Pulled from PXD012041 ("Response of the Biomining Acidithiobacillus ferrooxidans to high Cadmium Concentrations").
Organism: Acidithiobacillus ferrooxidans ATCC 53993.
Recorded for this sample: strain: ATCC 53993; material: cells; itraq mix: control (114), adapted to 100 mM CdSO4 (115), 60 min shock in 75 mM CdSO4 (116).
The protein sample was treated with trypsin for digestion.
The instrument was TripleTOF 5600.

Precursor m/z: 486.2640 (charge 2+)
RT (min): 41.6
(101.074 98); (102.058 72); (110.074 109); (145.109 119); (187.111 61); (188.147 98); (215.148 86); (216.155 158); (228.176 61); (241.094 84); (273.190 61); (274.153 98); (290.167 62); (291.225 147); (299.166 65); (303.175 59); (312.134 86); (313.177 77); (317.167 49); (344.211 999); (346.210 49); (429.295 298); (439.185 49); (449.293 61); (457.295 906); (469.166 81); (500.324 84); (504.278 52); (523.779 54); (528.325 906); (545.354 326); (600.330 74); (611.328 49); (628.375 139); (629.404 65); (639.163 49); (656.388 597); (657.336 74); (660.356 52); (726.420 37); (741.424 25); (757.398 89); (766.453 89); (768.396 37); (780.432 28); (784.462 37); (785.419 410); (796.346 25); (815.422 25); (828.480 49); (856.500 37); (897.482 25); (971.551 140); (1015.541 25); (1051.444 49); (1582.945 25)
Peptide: [+144.1021]-AQIAQEAP
Certainty: fairly confident, 95%
Theoretical neutral mass: 970.5205 Da
Precursor error: -7.3 ppm
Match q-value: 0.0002
Protein: DUF4398 domain-containing protein (DN052_11025, A0A2W1K2F9)
Position in protein: 136-143
Organism: Acidithiobacillus ferrooxidans
Neutral mass: 970.513 Da
Peak assignments: y2 187.111; b2 344.211; b3 457.295; b4 528.325; b5 656.388; b6 785.419; b6-NH3 768.396; a3 429.295; intact tag 145.109